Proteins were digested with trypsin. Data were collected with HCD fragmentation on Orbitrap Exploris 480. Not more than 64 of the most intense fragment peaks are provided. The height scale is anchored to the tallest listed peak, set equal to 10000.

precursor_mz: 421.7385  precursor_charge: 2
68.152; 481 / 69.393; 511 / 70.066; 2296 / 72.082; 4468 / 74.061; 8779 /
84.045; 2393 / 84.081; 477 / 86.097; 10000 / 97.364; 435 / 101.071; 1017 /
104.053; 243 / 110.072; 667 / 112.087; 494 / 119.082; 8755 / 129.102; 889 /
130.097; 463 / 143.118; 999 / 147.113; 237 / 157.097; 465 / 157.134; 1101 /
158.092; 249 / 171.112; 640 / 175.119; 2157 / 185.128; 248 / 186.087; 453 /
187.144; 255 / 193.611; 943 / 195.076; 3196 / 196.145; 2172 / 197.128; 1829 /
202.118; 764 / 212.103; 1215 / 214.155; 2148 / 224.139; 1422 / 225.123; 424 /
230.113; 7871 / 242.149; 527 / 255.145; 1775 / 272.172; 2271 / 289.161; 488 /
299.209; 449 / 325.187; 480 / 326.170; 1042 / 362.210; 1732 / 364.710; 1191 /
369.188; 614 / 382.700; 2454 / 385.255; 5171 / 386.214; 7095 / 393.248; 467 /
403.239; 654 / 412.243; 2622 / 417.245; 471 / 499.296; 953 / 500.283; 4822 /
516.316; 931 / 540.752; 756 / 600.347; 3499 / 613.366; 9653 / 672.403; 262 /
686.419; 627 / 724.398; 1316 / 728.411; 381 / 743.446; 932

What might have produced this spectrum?
TQIDLPR
Probability: 99%
Other possibilities: nothing close

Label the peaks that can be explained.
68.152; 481 unknown / 69.393; 511 unknown / 70.066; 2296 immonium P / 72.082; 4468 unknown / 74.061; 8779 a1+ /
84.045; 2393 immonium Q-NH3 / 84.081; 477 unknown / 86.097; 10000 immonium L/I / 97.364; 435 unknown / 101.071; 1017 immonium Q /
104.053; 243 unknown / 110.072; 667 unknown / 112.087; 494 immonium R-NH3 / 119.082; 8755 unknown / 129.102; 889 unknown /
130.097; 463 unknown / 143.118; 999 unknown / 147.113; 237 unknown / 157.097; 465 unknown / 157.134; 1101 unknown /
158.092; 249 y1-NH3+ / 171.112; 640 unknown / 175.119; 2157 y1+ / 185.128; 248 unknown / 186.087; 453 unknown /
187.144; 255 unknown / 193.611; 943 unknown / 195.076; 3196 unknown / 196.145; 2172 unknown / 197.128; 1829 unknown /
202.118; 764 a2+ / 212.103; 1215 b2-H2O+ / 214.155; 2148 unknown / 224.139; 1422 unknown / 225.123; 424 unknown /
230.113; 7871 b2+ / 242.149; 527 unknown / 255.145; 1775 y2-NH3+ / 272.172; 2271 y2+ / 289.161; 488 unknown /
299.209; 449 unknown / 325.187; 480 b3-H2O+ / 326.170; 1042 b3-NH3+ / 362.210; 1732 y6-H2O++ / 364.710; 1191 unknown /
369.188; 614 unknown / 382.700; 2454 unknown / 385.255; 5171 y3+ / 386.214; 7095 unknown / 393.248; 467 unknown /
403.239; 654 unknown / 412.243; 2622 unknown / 417.245; 471 unknown / 499.296; 953 unknown / 500.283; 4822 y4+ /
516.316; 931 unknown / 540.752; 756 unknown / 600.347; 3499 unknown / 613.366; 9653 y5+ / 672.403; 262 unknown /
686.419; 627 unknown / 724.398; 1316 y6-NH3+ / 728.411; 381 unknown / 743.446; 932 unknown
Likely co-fragmented peptide: QLTLPGGR/2 at m/z 421.25, with b2+ = 242.15; y3+ = 289.16; y4+ = 386.21; y5+ = 499.30; y6+ = 600.35